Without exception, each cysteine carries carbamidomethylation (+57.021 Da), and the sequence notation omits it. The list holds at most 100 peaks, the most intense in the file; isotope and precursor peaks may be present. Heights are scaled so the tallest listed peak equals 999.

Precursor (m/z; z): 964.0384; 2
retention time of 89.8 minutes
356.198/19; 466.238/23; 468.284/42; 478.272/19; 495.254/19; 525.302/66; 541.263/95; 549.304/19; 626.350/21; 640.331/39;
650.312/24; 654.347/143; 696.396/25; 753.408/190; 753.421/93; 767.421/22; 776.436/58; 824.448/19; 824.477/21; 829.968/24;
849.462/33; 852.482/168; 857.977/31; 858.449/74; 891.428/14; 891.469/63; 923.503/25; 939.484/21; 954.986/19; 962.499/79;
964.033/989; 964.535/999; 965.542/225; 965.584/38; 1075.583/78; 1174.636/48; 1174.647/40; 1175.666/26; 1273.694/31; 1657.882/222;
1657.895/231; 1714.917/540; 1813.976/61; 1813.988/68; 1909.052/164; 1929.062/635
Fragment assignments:
y4	478.272
y5	549.304
y7	776.436
y8	891.469
y10	1075.583
y11	1174.647
y12	1273.694
y16	1657.882
y17	1714.917
y18	1813.976
b5	468.284
b6	525.302
b7	654.347
b8	753.408
b9	852.482
a7	626.350
precursor²⁺	964.033
precursor²⁺ isotope	964.535
Sequences that fit:
#1 LVGPTGEVVLADINASMLK [almost certain]
Explained intensity: 64%
Cleavages seen: 12 of 18
Observed mass: 1926.062 Da

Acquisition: Digestion of the proteins employed trypsin. The data come from timsTOF HT.